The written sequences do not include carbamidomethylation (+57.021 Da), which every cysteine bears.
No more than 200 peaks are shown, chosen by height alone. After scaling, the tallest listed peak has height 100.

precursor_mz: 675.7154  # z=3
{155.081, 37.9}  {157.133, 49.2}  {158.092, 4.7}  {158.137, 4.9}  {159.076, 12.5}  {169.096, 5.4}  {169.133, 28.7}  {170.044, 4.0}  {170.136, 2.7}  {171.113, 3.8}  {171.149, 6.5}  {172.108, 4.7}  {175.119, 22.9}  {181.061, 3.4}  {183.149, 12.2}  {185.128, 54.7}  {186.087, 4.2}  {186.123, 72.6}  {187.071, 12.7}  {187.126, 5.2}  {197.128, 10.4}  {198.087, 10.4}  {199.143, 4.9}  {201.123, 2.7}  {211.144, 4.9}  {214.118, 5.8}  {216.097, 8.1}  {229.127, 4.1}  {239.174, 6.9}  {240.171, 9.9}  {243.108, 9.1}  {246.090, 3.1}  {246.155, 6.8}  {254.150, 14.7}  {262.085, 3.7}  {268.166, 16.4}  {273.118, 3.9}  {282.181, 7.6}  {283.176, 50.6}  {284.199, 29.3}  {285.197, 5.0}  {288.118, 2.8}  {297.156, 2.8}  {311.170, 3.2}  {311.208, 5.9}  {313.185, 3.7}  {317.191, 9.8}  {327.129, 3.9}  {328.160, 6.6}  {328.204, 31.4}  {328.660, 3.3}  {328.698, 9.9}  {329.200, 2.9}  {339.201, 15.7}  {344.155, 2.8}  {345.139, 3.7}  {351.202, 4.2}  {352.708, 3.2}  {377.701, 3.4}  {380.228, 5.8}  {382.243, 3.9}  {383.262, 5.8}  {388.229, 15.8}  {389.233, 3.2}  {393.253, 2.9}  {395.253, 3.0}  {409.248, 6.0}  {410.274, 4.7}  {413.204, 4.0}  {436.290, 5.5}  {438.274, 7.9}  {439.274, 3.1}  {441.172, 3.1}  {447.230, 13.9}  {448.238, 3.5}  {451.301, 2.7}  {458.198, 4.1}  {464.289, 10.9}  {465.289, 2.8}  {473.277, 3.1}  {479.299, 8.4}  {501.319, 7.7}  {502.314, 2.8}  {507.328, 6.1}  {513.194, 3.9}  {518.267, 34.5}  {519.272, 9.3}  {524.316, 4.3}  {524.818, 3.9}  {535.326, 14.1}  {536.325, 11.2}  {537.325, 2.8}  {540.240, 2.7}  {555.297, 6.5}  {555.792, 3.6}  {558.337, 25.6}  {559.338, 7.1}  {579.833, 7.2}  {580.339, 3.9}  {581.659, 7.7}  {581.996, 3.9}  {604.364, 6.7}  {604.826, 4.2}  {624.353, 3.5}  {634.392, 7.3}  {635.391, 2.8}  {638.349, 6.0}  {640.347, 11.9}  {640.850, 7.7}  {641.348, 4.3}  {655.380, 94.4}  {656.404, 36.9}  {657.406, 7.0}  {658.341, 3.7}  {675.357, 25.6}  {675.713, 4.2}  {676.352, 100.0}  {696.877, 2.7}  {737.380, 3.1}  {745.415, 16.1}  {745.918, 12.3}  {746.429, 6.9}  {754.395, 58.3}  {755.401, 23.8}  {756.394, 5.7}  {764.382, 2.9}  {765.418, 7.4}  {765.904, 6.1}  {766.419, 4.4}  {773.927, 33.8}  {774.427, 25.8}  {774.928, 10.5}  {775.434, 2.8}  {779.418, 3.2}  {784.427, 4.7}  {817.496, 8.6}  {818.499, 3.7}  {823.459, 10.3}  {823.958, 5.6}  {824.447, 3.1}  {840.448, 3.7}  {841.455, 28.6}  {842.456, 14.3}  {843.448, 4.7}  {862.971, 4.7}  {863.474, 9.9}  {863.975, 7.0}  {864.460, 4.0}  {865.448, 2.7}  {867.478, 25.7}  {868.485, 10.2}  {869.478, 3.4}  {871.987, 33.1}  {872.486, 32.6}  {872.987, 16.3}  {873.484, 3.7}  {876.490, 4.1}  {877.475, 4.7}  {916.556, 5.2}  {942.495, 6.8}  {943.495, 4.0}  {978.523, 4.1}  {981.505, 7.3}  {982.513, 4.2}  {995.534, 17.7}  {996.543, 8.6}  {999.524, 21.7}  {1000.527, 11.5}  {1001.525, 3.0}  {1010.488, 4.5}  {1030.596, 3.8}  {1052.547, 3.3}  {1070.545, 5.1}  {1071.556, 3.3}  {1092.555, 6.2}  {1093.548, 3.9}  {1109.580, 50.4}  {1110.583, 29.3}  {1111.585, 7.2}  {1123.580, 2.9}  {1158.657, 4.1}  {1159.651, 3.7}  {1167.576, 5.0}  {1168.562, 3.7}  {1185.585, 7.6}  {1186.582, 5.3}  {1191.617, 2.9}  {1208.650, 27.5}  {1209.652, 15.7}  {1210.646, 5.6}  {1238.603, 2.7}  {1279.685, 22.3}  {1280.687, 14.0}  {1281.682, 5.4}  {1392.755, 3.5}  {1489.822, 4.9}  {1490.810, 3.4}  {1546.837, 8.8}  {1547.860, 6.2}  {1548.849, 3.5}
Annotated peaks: 175.119 = y(1) | 246.155 = y(2) | 447.230 = y(4) | 518.267 = y(5) | 754.395 = y(7) | 377.701 = y(7)(2+) | 867.478 = y(8) | 995.534 = y(9) | 1109.580 = y(10) | 555.297 = y(10)(2+) | 1208.650 = y(11) | 604.826 = y(11)(2+) | 1279.685 = y(12) | 640.347 = y(12)(2+) | 1392.755 = y(13) | 1489.822 = y(14) | 745.415 = y(14)(2+) | 1546.837 = y(15) | 773.927 = y(15)(2+) | 823.459 = y(16)(2+) | 871.987 = y(17)(2+) | 581.659 = y(17)(3+) | 624.353 = y(18)(3+) | 155.081 = b(2) | 283.176 = b(3) | 380.228 = b(4) | 479.299 = b(5) | 317.191 = b(7)(2+) | 817.496 = b(9) | 409.248 = b(9)(2+) | 916.556 = b(10) | 1030.596 = b(11) | 1158.657 = b(12) | 579.833 = b(12)(2+) | 158.092 = y(1)-17 | 229.127 = y(2)-17 | 1092.555 = y(10)-17 | 1191.617 = y(11)-17 | 765.418 = y(15)-17(2+) | 862.971 = y(17)-18(2+) | 863.474 = y(17)-17(2+) | 451.301 = a(5) | 675.713 = precursor(3+) | 157.133 = IA-28 internal | 159.076 = AS internal | 169.133 = PV-28 internal | 171.113 = AV internal | 183.149 = PI-28 internal | 185.128 = IA internal | 186.087 = NA internal | 186.123 = GK internal | 197.128 = PV internal | 211.144 = PI internal | 214.118 = VN internal | 243.108 = NQ internal | 254.150 = PVG internal | 268.166 = GPI internal | 273.118 = ASN internal | 282.181 = PIA internal | 284.199 = IAV internal | 339.201 = GPIA internal | 344.155 = ASNA internal | 351.202 = PVGP internal | 382.243 = GKPV internal | 464.289 = PVGPI internal | 535.326 = PVGPIA internal | 158.137 = IA-28 internal M+1 | 170.136 = PV-28 internal M+1 | 187.126 = GK internal M+1 | 465.289 = PVGPI internal M+1 | 519.272 = y(5) M+1 | 580.339 = b(12)(2+) M+1 | 581.996 = y(17)(3+) M+1 | 640.850 = y(12)(2+) M+1 | 641.348 = y(12)(2+) M+2 | 745.918 = y(14)(2+) M+1 | 755.401 = y(7) M+1 | 774.427 = y(15)(2+) M+1 | 774.928 = y(15)(2+) M+2 | 775.434 = y(15)(2+) M+3 | 818.499 = b(9) M+1 | 823.958 = y(16)(2+) M+1 | 863.975 = y(17)-17(2+) M+1 | 868.485 = y(8) M+1 | 872.486 = y(17)(2+) M+1 | 872.987 = y(17)(2+) M+2 | 873.484 = y(17)(2+) M+3 | 996.543 = y(9) M+1 | 1110.583 = y(10) M+1 | 1111.585 = y(10) M+2 | 1159.651 = b(12) M+1 | 1209.652 = y(11) M+1 | 1210.646 = y(11) M+2 | 1280.687 = y(12) M+1 | 1281.682 = y(12) M+2
Interpretation: PGKPVGPIAVNQIVHASNAR - confident
Elemental formula: C89H149N29O25
Calculated monoisotopic mass: 2024.1279 Da
Precursor error: -1.8 ppm
Explained intensity: 60%
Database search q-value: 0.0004
Species: Cupriavidus metallidurans
Observed mass: 2024.124 Da
Peptide ends: one end was not made by the enzyme
Stretches of unproven order: P1-G2, V14-H15, S17-N18

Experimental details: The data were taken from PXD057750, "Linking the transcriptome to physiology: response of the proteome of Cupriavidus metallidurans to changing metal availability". The sample was taken from Cupriavidus metallidurans CH34. Recorded for this sample: medium: Tris-buffered mineral salt medium with sodium gluconate. The digesting enzyme was trypsin. MS/MS on Orbitrap Exploris 480, fragmentation by HCD.